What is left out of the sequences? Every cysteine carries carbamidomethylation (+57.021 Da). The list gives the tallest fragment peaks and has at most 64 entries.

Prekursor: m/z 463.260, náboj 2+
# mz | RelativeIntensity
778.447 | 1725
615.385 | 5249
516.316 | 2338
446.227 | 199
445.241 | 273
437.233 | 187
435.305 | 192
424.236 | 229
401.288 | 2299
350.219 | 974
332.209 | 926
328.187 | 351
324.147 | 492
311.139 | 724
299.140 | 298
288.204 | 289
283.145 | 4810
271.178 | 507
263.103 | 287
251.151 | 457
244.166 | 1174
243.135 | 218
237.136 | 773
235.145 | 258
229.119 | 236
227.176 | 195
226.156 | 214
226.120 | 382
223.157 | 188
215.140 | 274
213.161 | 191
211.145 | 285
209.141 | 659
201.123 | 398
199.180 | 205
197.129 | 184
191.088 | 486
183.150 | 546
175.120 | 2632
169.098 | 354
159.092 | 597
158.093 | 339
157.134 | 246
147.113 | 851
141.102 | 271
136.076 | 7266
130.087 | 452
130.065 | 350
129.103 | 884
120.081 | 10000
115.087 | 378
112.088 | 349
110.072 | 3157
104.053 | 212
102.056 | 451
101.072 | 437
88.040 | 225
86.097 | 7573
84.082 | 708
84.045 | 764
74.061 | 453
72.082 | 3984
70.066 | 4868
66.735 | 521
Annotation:
175.120	y1 +R
288.204	y2 +L
401.288	y3 +L
516.316	y4 +D
615.385	y5 +V
778.447	y6 +Y
311.139	b2 +FY
158.093	y1-17
271.178	y2-17
283.145	a2
199.180	LL-28 internal
201.123	DL-28 internal
227.176	LL internal
229.119	DL internal
328.187	VDL internal
72.082	imm(V)
86.097	imm(L/I)
88.040	imm(D)
112.088	imm(R-17)
120.081	imm(F)
136.076	imm(Y)
Sequence: FYVDLLR - 99%
Mods: none
Molecular formula: C45H68N10O11
Share of listed intensity explained: 66%
Bonds covered: 6 of 6
From protein: Maltose ABC transporter periplasmic protein (SRIMR7_38225, A0ABY3ZE16)
Position in protein: 260-266
Residues the ladder does not order: none

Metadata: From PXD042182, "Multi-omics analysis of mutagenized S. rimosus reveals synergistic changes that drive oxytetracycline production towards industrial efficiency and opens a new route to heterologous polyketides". Taxonomy: Streptomyces rimosus subsp. rimosus. Sample conditions: material: cells. Enzymatic digestion was performed using trypsin. Measurements were performed with Q Exactive HF as the instrument. Fragment m/z values are singly charged equivalents where a charge could be assigned, and as recorded otherwise.